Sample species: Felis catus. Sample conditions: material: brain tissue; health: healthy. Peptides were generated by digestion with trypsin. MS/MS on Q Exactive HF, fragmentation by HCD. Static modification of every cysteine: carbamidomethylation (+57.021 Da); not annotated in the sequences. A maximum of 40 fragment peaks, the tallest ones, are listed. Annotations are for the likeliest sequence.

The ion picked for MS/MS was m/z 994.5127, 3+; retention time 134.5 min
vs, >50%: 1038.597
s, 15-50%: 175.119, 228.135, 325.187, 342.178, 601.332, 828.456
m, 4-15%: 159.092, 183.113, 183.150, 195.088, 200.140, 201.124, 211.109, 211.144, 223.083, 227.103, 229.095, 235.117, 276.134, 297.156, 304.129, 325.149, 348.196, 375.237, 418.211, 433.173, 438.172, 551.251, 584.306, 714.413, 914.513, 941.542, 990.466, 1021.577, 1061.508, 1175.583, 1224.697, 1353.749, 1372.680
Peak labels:
  175.119 y1 +R
  375.237 y3 +SL
  601.332 y5 +PE
  714.413 y6 +L
  828.456 y7 +N
  941.542 y8 +L
  1038.597 y9 +P
  1224.697 y11 +SV
  1353.749 y12 +E
  228.135 b2 +LN
  342.178 b3 +N
  584.306 y5-17
  1021.577 y9-17
  211.109 b2-17
  325.149 b3-17
  200.140 a2
  183.113 LS-18 internal
  183.150 PL-28 internal
  201.124 LS internal
  211.144 PL internal
  227.103 PE internal
  229.095 NN internal
  325.187 PLN internal
  438.172 DHNA internal
Candidates, best first:
1. LNNLSFLYLDHNALESVPLNLPESLR, probability 90%
Modified residues: none; Calculated mass: 2980.5658 Da; Error: -16.6 ppm; Matched intensity: 76%; Cleavages seen: 11 of 25; Protein: Mimecan (OGN, A0ABI7X2D5); Position in protein: 212-237; Protein's organism: Felis catus; Measured neutral mass: 2980.516 Da; Order not fixed by the main ion series: L1-N2, L4-L14, S16-V17, P22-E23, S24-L25